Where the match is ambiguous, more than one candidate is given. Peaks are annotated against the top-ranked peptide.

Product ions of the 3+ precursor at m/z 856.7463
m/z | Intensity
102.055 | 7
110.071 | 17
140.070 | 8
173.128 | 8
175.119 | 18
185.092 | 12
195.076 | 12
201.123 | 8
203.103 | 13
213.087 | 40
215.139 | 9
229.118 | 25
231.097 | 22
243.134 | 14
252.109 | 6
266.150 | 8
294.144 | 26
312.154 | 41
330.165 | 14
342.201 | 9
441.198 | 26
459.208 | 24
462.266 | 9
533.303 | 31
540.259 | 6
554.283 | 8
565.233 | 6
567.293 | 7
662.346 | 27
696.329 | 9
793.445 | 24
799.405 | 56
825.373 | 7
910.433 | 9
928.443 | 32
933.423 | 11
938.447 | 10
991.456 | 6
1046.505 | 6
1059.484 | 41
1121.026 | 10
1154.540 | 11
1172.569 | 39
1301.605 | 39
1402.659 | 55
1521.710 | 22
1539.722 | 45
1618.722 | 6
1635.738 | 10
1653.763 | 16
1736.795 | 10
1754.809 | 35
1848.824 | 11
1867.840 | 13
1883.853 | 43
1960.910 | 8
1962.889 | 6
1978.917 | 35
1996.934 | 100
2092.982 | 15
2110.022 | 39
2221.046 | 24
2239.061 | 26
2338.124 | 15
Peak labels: 1996.934: y17, 799.405: y7, 1402.659: y12, 1539.722: y13, 1883.853: y16, 1059.484: y9, 312.154: b3-18, 213.087: b2-18, 1172.569: y10, 1301.605: y11, 2110.022: y18, 1978.917: y17-18, 1754.809: y15, 928.443: y8, 533.303: y5, 662.346: y6, 2239.061: y19, 441.198: b4-18, 229.118: int(VE), 2221.046: y19-18, 459.208: b4, 231.097: b2, 1521.710: y13-18, 175.119: y1, 110.071: imm H, 1653.763: y14, 2338.124: y20, 2092.982: y18-17, 243.134: int(EI), 330.165: b3, 203.103: a2, 933.423: y16-18^2, 1635.738: y14-18, 1736.795: y15-18, 342.201: int(VEI), 462.266: y4, 910.433: y8-18, 215.139: int(EI-28), 173.128: int(TV-28), 201.123: int(TV), 554.283: b5-18, 102.055: a1, 1046.505: y18-18^2, 252.109: int(NH)
Best match: ETVEILETNHTELMEHEASLSR
Posterior probability: 99%
Lower-ranked matches: none found
Modified residues: none; Formula: C107H174N30O41S; Calculated monoisotopic mass: 2567.2173 Da; Precursor error: -0.1 ppm; Explained intensity: 84%; Cleavages seen: 18 of 21; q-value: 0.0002; Observed mass: 2567.217 Da

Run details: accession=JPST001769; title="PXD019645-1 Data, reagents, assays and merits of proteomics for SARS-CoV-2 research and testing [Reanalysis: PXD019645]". Digestion protease: trypsin. The mass spectrometer used for acquisition was Orbitrap Fusion Lumos.